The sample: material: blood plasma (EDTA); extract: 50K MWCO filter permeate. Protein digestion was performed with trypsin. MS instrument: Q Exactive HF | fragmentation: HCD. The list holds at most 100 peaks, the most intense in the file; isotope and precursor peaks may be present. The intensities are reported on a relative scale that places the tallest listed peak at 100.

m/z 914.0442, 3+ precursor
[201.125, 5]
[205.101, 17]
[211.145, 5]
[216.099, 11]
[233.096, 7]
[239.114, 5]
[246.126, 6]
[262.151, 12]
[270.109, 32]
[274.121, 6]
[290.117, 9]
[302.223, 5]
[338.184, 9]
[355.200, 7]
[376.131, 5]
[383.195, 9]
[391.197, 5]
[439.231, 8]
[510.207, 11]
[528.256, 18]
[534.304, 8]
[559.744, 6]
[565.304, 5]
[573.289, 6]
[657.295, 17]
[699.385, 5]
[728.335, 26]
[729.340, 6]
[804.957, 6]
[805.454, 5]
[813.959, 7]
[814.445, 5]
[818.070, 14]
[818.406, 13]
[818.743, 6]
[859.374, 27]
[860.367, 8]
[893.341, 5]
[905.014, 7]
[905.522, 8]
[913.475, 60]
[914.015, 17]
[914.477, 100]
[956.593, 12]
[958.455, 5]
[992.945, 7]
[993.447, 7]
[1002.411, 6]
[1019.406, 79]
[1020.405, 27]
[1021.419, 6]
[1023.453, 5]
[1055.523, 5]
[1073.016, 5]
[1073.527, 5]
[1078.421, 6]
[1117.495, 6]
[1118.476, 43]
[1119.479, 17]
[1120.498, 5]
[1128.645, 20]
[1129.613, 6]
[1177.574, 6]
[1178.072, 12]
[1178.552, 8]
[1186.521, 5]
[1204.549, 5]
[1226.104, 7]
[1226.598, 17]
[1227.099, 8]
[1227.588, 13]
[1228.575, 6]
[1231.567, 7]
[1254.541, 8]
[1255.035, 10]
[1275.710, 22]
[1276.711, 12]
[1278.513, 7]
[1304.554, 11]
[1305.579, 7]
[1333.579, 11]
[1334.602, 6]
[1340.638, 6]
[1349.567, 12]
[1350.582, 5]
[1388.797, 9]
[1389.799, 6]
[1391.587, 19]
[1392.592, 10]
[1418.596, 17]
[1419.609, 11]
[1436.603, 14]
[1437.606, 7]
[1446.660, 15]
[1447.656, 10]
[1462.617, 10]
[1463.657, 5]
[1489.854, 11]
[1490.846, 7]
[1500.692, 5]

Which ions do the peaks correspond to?
y(2) +SR 262.151, y(3) +E 391.197, y(4) +H 528.256, y(5) +E 657.295, y(6) +A 728.335, y(7) +M 859.374, y(8) +C[Carbamidomethyl] 1019.406, y(8)^2+ 510.207, y(9) +V 1118.476, y(9)^2+ 559.744, y(10) +W 1304.554, y(11) +S 1391.587, y(12) +A 1462.617, y(17)^2+ 992.945, y(22)^2+ 1254.541, b(2) +TM 233.096, b(3) +G 290.117, b(8) 893.341, b(10) +GQ 1078.421, b(12) +SL 1278.513, b(13) +A 1349.567, b(14) +S 1436.603, b(14)-H2O 1418.596, a(2) 205.101, int SL 201.125, int QS 216.099, int SW-CO 246.126, int SW 274.121, y(6) M+1 729.340, y(17)^2+ M+1 993.447, y(8) M+1 1020.405, y(9) M+1 1119.479, y(22)^2+ M+1 1255.035, y(11) M+1 1392.592, b(14)-H2O M+1 1419.609, b(14) M+1 1437.606

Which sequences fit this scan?
1) TMGMDGYHGQSLASWVC[Carbamidomethyl]MAEHESR: 0.90

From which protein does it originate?
Glycosyl hydrolases family 22 (GH22) domain-containing protein (LOC123794798, A0A452SSC5, Ursus americanus), residues 33 to 56 (shared; other genes: 1).